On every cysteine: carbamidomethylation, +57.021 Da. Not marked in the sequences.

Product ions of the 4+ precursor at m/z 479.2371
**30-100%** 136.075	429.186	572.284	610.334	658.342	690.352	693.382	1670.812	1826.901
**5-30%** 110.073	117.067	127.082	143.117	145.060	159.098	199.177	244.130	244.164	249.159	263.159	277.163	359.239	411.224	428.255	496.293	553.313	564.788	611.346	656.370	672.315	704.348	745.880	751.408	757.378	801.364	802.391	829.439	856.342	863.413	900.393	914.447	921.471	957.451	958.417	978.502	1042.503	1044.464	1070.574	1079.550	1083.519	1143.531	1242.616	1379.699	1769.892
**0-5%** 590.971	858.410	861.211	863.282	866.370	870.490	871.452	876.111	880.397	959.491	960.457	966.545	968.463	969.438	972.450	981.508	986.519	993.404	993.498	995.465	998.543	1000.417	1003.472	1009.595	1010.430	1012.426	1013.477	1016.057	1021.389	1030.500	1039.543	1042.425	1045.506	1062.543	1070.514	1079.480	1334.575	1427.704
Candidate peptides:
#1 SGVYQHVTGDLM(ox)GGHAIR (high, 99%)
Bond coverage: 13 of 17
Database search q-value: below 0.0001
Protein match: Cathepsin B (CTSB, A1E295)
Protein positions: 264-281
Protein's organism: Sus scrofa
Marked peaks: 1670.812 -> y(15), 610.334 -> y(6), 429.186 -> internal-YQH, 1826.901 -> y(17), 572.284 -> y(11)^2+, 690.352 -> y(13)^2+, 136.075 -> Y immonium, 693.382 -> y(7)-CH4SO, 658.342 -> y(13)-CH4SO^2+, 244.130 -> b(3), 359.239 -> y(3), 496.293 -> y(4), 1769.892 -> y(16), 553.313 -> y(5), 145.060 -> b(2), 1379.699 -> y(13), 117.067 -> a(2), 277.163 -> y(5)^2+, 672.315 -> b(6), 757.378 -> y(7), 110.073 -> H immonium, 1042.503 -> y(10), 1242.616 -> y(12), 1044.464 -> b(10), 968.463 -> y(9)-NH3

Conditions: Sample from Sus scrofa domesticus. Sperm pellets extracted in urea/thiourea/CHAPS buffer, cleaned by 1D SDS-PAGE, in-gel trypsin digestion; nanoLC C18 180 min gradient on TripleTOF 5600, data-dependent acquisition for the spectral library and SWATH for quantification. Sample conditions: material: spermatozoa. The proteins had been digested by trypsin. Instrument = TripleTOF 5600.